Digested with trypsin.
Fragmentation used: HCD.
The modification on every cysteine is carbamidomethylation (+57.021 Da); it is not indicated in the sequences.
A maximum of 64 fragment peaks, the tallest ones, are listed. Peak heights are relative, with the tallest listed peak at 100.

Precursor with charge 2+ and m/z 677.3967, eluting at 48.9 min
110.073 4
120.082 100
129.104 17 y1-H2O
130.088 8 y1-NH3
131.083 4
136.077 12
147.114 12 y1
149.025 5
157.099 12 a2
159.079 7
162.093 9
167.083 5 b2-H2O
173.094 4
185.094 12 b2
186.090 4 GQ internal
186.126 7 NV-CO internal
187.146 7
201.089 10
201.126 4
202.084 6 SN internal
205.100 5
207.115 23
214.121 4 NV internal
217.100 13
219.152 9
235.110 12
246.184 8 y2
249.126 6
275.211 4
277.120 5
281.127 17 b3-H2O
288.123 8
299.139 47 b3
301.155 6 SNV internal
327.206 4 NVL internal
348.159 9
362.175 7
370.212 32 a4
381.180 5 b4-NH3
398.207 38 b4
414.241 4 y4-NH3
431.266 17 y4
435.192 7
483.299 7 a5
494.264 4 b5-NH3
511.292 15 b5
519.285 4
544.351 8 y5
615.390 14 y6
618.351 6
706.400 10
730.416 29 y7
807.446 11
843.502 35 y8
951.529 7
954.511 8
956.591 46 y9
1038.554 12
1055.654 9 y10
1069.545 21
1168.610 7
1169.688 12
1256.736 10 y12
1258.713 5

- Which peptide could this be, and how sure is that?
  PSNVLIN[Deamidated]ALGQVK
How sure: very high

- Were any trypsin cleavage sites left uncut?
  No.

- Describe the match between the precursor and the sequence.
  With a calculated m/z of 677.3905, the error comes to +9.2 ppm.